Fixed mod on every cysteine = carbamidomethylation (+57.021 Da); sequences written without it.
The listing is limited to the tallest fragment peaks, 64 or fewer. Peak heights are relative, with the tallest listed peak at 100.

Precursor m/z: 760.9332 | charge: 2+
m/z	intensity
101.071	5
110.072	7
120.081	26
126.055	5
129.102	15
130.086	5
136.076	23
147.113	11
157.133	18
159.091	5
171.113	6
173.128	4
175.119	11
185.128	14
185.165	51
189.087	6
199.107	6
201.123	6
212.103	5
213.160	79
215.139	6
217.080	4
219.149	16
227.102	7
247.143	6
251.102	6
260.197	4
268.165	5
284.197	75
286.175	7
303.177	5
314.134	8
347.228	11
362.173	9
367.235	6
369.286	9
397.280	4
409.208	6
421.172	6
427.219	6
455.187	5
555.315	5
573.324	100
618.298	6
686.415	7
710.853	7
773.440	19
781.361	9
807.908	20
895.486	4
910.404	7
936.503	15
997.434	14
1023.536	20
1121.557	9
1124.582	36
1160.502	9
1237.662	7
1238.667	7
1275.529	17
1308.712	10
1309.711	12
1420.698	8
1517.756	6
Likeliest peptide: VLAITSYSIPESIK - 0.99
PTMs: none; Calculated mass: 1519.8498 Da; Precursor error: +1.4 ppm; Matched intensity: 71%; Bond coverage: 10 of 13; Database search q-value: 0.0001; From protein: CMP-N-acetylneuraminate-beta-galactosamide-alpha-2,3-sialyltransferase 4 (St3gal4, Q91Y74); Position in protein: 100-113; Species: Mus musculus; Stretches of unproven order: V1-L2, S8-I9, P10-E11
Explained peaks: [(129.102, "y1-H2O"), (130.086, "y1-NH3"), (136.076, "Imm-Y"), (147.113, "y1"), (157.133, "internal-LA-CO"), (173.128, "internal-SI-CO"), (185.128, "internal-LA"), (185.165, "a2"), (189.087, "internal-TS"), (199.107, "internal-PE-CO"), (201.123, "internal-SI"), (213.160, "b2"), (215.139, "internal-IT"), (217.080, "internal-ES"), (227.102, "internal-PE"), (251.102, "internal-SY"), (260.197, "y2"), (268.165, "internal-AIT-H2O"), (284.197, "b3"), (286.175, "internal-AIT"), (314.134, "internal-PES"), (347.228, "y3"), (369.286, "a4"), (397.280, "b4"), (427.219, "internal-SIPE"), (555.315, "y5-H2O"), (573.324, "y5"), (773.440, "y7"), (936.503, "y8"), (1023.536, "y9"), (1124.582, "y10"), (1237.662, "y11"), (1238.667, "y11 isotope"), (1308.712, "y12"), (1309.711, "y12 isotope")]
Another precursor seems to contribute: DGPNALTPPPTTPEWVKFCR/3 at m/z 761.71, with y1 175.119, b5 455.187, y8 1121.557, y11 1420.698, y12 1517.756

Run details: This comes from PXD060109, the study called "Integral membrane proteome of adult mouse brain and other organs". Species: Mus musculus. The sample: genotype: wild type; material: intestine; extract: integral membrane fraction (carbonate-extracted); time: adult. Digested with trypsin.